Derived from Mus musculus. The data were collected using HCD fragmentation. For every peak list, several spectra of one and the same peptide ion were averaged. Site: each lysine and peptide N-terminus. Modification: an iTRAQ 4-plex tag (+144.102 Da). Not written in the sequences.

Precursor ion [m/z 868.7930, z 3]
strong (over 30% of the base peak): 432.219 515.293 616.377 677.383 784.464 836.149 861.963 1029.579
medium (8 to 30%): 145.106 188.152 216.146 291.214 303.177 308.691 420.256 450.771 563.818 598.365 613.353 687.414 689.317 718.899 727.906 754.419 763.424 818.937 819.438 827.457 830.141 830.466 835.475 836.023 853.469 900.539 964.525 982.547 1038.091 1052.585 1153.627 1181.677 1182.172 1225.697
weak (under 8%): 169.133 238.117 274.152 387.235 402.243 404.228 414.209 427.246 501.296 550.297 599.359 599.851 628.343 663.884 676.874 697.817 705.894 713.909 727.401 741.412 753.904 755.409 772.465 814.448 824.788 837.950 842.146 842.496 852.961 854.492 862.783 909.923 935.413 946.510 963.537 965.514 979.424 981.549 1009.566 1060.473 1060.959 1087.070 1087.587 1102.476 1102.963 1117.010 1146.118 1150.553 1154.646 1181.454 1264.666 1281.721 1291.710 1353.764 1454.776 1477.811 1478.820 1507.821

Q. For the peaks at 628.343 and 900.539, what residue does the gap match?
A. The spacing of 272.196 matches lysine (K) with an iTRAQ 4-plex tag, whose residue mass is 272.197.

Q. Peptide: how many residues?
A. Number of residues: 20.

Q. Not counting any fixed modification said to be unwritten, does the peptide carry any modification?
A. Yes. On the peptide: phosphorylation on S14.

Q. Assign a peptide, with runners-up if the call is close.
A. ASEPVKEPVQTAQS[Phospho]PAPVEK - 0.99

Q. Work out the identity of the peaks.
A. {"y_1": 291.214, "y_2": 420.256, "y_4": 616.377, "y_4++": 308.691, "y_5": 687.414, "y_6": 784.464, "y_9": 1150.553, "y_17++": 1087.070, "b_1": 216.146, "b_2": 303.177, "b_3": 432.219, "b_5": 628.343, "b_6": 900.539, "b_6++": 450.771, "b_7": 1029.579, "b_7++": 515.293, "b_8++": 563.818, "b_9": 1225.697, "b_9++": 613.353, "b_10": 1353.764, "b_10++": 677.383, "b_11++": 727.906, "b_12++": 763.424, "b_13++": 827.457, "y_2-H2O": 402.243, "y_4-H2O": 598.365, "y_7-H3PO4++": 427.246, "y_8-H3PO4": 981.549, "y_9-H3PO4": 1052.585, "y_10-H3PO4": 1153.627, "y_13-H3PO4": 1477.811, "y_17-H3PO4++": 1038.091, "y_19-H3PO4++": 1146.118, "b_3-H2O": 414.209, "b_11-H2O++": 718.899, "b_12-H2O": 1507.821, "b_12-H2O++": 754.419, "b_13-NH3++": 818.937, "b_14-H3PO4++": 861.963, "a_1": 188.152, "a_3": 404.228, "parent-H2O+++": 862.783, "whole tag": 145.106, "y_4-H2O isotope": 599.359, "b_13-NH3++ isotope": 819.438, "y_17++ isotope": 1087.587, "y_10-H3PO4 isotope": 1154.646, "y_13-H3PO4 isotope": 1478.820}

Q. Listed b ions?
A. b1, b2, b3, b5, b6, b7, b8, b9, b10, b11, b12 and b13.